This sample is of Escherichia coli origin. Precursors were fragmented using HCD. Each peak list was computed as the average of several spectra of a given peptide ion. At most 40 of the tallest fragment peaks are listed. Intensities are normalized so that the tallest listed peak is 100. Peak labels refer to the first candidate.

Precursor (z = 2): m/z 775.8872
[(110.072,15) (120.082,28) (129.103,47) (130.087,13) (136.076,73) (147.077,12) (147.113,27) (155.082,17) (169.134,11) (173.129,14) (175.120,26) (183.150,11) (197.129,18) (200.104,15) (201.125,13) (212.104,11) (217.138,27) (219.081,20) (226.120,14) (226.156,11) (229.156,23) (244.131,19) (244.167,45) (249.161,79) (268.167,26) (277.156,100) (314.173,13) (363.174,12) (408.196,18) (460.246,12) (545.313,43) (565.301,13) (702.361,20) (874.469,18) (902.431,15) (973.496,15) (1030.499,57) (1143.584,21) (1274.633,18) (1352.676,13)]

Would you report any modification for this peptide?
Nope.

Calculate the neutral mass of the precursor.
It is 1549.760 Da, since (m/z − 1.00728) × 2 gives that value.

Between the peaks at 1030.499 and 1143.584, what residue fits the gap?
The difference is 113.085, which corresponds to leucine or isoleucine (L/I), residue mass 113.084.

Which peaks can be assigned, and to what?
y1 = 147.113 | y5 = 565.301 | y6 = 702.361 | y10 = 1030.499 | y11 = 1143.584 | y12 = 1274.633 | b2 = 277.156 | b3 = 408.196 | y1-H2O = 129.103 | y1-NH3 = 130.087 | y2-H2O = 244.131 | a2 = 249.161 | internal GAA = 200.104 | imm H = 110.072 | imm F = 120.082 | imm Y = 136.076

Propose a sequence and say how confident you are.
YLMIGAAEHGFVDK
Est. probability: 0.99

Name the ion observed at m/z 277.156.
Assignment for m/z 277.156: b2, i.e. the first 2 residues (YL), charge 1+.

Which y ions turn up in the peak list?
y1, y5, y6, y10, y11 and y12.

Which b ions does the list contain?
b2 and b3.

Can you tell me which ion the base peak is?
m/z 277.156 is identified as b2, representing the first 2 residues (YL), charge 1+.